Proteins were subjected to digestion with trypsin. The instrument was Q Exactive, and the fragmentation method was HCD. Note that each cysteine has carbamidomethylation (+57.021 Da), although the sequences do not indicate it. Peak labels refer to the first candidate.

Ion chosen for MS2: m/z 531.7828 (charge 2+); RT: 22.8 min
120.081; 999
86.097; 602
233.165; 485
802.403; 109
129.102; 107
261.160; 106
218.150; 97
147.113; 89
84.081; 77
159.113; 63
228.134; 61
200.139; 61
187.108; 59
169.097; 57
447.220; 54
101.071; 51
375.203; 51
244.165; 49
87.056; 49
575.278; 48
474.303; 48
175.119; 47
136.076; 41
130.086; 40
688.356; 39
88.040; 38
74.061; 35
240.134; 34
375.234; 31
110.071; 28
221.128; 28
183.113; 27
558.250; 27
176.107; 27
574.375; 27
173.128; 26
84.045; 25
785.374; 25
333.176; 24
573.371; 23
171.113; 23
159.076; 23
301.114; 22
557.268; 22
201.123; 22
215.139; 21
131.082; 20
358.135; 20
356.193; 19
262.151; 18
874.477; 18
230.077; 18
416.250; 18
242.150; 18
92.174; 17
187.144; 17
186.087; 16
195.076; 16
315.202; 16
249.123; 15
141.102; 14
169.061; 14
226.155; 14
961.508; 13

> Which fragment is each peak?
* 147.113 = y1
* 218.150 = y2
* 333.176 = y3
* 447.220 = y4
* 575.278 = y5
* 688.356 = y6
* 802.403 = y7
* 261.160 = b2
* 375.203 = b3
* 129.102 = y1-18
* 130.086 = y1-17
* 200.139 = y2-18
* 201.123 = y2-17
* 557.268 = y5-18
* 558.250 = y5-17
* 785.374 = y7-17
* 233.165 = a2
* 228.134 = LN internal
* 230.077 = ND internal
* 242.150 = LQ internal
* 301.114 = NDA internal
* 356.193 = NLQ internal
* 358.135 = QND internal
* 84.045 = imm(Q-17)
* 84.081 = imm(K-17)
* 86.097 = imm(L/I)
* 87.056 = imm(N)
* 88.040 = imm(D)
* 101.071 = imm(Q)
* 120.081 = imm(F)

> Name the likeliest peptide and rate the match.
FLNLQNDAK
Assignment confidence: confident

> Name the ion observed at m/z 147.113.
m/z 147.113: y1, the last residue (K), charge 1+.